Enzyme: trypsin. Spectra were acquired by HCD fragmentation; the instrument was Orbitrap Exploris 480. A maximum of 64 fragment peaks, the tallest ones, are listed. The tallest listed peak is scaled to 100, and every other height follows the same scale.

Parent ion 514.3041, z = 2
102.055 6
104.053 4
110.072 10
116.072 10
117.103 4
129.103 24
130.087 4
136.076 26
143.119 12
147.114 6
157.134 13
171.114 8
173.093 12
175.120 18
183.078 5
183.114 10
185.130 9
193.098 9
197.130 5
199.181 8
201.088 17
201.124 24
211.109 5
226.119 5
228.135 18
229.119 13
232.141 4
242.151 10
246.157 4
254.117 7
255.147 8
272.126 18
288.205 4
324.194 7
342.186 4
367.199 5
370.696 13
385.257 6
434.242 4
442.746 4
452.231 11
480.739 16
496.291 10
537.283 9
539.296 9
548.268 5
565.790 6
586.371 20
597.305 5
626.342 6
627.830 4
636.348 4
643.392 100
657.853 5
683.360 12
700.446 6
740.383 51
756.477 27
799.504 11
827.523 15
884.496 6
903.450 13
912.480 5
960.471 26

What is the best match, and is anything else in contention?
EAALGAGAVLR
Match confidence: confident

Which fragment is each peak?
- 102.055: a1
- 173.093: a2
- 175.120: y1
- 183.078: b2-H2O
- 201.088: b2
- 228.135: int GAV
- 242.151: int ALG
- 254.117: b3-H2O
- 272.126: b3
- 288.205: y2
- 367.199: b4-H2O
- 586.371: y6
- 643.392: y7
- 756.477: y8
- 827.523: y9
Probable co-eluting peptide: EVLAGLGYGGSGHVAR [z=3] - b2 229.119, y2 246.157, y6 626.342, y7 683.360, y8 740.383, y9 903.450, y10 960.471